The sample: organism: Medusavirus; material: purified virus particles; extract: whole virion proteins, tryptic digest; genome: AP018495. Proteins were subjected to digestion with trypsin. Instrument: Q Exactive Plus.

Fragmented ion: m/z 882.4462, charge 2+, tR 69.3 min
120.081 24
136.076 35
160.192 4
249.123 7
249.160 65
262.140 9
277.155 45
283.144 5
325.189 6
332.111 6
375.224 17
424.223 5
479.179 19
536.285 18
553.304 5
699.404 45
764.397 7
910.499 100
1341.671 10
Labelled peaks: 262.140 = y2, 375.224 = y3, 699.404 = y6, 910.499 = y8, 277.155 = b2, 424.223 = b3, 249.160 = a2, 249.123 = internal FT, 325.189 = internal PQV, 332.111 = internal TDD, 479.179 = internal FTDD, 536.285 = internal PNPQV, 120.081 = immonium F, 136.076 = immonium Y
Peptide call: LYFTDDVPNPQVLDK
Conf.: 0.90
Elemental formula: C81H122N18O26
Precursor mass error: +0.0 ppm
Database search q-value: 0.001
Neutral mass: 1762.878 Da
Order taken from the database: L1-Y2, T4-V7, P8-N9, P10-V12, D14-K15